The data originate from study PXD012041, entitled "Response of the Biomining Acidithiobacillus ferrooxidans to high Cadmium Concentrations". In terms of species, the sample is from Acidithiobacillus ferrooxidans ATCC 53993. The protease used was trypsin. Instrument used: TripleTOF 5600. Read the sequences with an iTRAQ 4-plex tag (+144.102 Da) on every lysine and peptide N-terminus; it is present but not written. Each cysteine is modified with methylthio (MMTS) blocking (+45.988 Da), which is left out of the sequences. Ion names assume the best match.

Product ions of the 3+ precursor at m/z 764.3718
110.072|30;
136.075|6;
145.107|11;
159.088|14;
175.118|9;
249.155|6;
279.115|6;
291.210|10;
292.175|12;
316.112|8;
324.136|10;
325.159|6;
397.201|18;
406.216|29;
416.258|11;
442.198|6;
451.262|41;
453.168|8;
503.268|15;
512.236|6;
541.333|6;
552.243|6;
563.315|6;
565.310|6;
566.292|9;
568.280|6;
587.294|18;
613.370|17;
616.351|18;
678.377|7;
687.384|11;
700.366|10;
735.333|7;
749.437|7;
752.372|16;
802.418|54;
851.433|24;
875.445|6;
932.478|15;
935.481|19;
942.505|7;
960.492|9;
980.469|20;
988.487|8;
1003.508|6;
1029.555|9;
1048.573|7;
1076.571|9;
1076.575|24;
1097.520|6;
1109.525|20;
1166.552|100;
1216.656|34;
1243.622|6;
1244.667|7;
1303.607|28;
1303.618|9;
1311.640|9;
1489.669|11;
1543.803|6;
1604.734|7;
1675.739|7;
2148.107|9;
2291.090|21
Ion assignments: 175.118 [y1 +R] | 451.262 [y3 +YI] | 566.292 [y4 +D] | 752.372 [y5 +W] | 851.433 [y6 +V] | 980.469 [y7 +E] | 1109.525 [y8 +E] | 1166.552 [y9 +G] | 1303.607 [y10 +H] | 1489.669 [y11 +W] | 1604.734 [y12 +D] | 1675.739 [y13 +A] | 292.175 [b1 +F] | 406.216 [b2 +N] | 503.268 [b3 +P] | 616.351 [b4 +L] | 687.384 [b5 +A] | 802.418 [b6 +D] | 988.487 [b7 +W] | 1311.640 [b10 +HGE] | 735.333 [y5-NH3] | 2291.090 [precursor] | 316.112 [internal GEE] | 453.168 [internal HGEE] | 110.072 [H immonium] | 136.075 [Y immonium] | 159.088 [W immonium] | 145.107 [tag ion]
Best match: FNPLADWHGEEVWDYIR
Confidence: 0.99
Other contenders: none close
PTMs: only the fixed ones; Calculated mass: 2290.0929 Da; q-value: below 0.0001; Protein match: Adenosine 5'-phosphosulfate reductase (cysH, A0A2W1KFD8); Species: Acidithiobacillus ferrooxidans; Neutral mass: 2290.094 Da